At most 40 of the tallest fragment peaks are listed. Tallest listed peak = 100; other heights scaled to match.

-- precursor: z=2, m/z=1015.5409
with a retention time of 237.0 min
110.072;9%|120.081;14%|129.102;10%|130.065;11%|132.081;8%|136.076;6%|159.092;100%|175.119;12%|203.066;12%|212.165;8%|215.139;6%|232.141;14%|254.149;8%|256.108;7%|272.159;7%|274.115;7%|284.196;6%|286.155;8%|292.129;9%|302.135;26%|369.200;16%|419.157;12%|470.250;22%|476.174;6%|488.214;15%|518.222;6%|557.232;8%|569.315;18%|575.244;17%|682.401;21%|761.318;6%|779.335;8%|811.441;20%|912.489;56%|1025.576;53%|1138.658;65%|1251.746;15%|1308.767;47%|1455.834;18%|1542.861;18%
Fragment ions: imm. H at 110.072, imm. F at 120.081, imm. W at 159.092, y(1) at 175.119, b(2) at 203.066, int LT at 215.139, y(2) at 232.141, int GIL at 284.196, int VW at 286.155, int SFG at 292.129, b(3) at 302.135, y(3) at 369.200, y(4) at 470.250, b(4) at 488.214, b(5)-H2O at 557.232, y(5) at 569.315, b(5) at 575.244, y(6) at 682.401, b(7)-H2O at 761.318, b(7) at 779.335, y(7) at 811.441, y(8) at 912.489, y(9) at 1025.576, y(10) at 1138.658, y(11) at 1251.746, y(12) at 1308.767, y(13) at 1455.834, y(14) at 1542.861
Top candidate: SDVWSFGILLTEIVTHGR (0.99)
Modifications: none | Monoisotopic mass: 2029.0633 Da | Explained intensity: 87% | Protein: Tyrosine-protein kinase Lck (LCK, P06239) | Location: 421-438 | Measured neutral mass: 2029.067 Da

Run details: Material from Homo sapiens was analysed. The sample: material: peripheral blood mononuclear cells; treatment: inflammatory stimulation plus dexamethasone; extract: nuclear proteins; method: Q Exactive LC-MS/MS. For digestion, trypsin was used. Fragment ions were generated by HCD.